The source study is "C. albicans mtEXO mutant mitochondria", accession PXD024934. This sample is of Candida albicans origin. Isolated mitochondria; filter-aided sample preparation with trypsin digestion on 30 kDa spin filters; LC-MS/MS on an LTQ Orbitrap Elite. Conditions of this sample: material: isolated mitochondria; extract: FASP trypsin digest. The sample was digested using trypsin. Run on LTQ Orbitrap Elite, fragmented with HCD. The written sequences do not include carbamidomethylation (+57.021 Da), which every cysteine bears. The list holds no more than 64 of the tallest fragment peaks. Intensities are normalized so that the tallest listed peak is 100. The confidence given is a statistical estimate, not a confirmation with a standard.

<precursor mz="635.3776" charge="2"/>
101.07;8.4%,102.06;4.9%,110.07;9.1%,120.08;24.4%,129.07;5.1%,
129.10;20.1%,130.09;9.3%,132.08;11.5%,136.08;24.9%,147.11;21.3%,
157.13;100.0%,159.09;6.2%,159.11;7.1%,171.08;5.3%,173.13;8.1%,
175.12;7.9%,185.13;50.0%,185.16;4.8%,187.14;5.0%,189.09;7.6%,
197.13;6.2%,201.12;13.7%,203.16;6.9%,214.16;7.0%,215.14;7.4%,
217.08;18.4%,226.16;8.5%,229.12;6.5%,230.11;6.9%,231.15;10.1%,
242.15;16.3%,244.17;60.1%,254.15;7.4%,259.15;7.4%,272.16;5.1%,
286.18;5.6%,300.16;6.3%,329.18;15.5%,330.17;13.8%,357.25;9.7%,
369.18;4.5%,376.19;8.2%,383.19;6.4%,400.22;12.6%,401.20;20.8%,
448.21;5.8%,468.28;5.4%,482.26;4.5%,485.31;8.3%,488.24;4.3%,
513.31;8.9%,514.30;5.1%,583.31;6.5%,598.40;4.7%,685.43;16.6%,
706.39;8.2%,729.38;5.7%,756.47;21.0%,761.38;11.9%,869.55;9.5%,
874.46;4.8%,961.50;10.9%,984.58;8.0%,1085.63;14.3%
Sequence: AITDLASIQIPK [0.99]
Mods: none | Molecular formula: C57H100N14O18 | Calculated mass: 1268.7340 Da | Error: +5.2 ppm | Intensity explained: 71% | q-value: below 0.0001 | Source protein: Acyl-coenzyme A oxidase (POX1-3, Q5AJD9) | Taxon: Candida albicans | Residues whose order the peaks leave open: A1-I2
Fragment annotation:
immonium Q: 101.07
y1-H2O: 129.10
y1-NH3: 130.09
y1: 147.11
a2: 157.13
SI-CO internal: 173.13
b2: 185.13
IT-CO internal: 187.14
TD-CO internal: 189.09
IT-H2O internal: 197.13
SI internal: 201.12
IQ-CO internal: 214.16
IT internal: 215.14
TD internal: 217.08
y2-H2O: 226.16
DL internal: 229.12
IQ internal: 242.15
y2: 244.17
LAS-H2O internal: 254.15
LAS internal: 272.16
b3: 286.18
DLA internal: 300.16
SIQ internal: 329.18
ITD internal: 330.17
y3: 357.25
b4-H2O: 383.19
ASIQ internal: 400.22
b4: 401.20
y4-NH3: 468.28
y4: 485.31
y5: 598.40
y6: 685.43
y7: 756.47
y8: 869.55
y9: 984.58
y10: 1085.63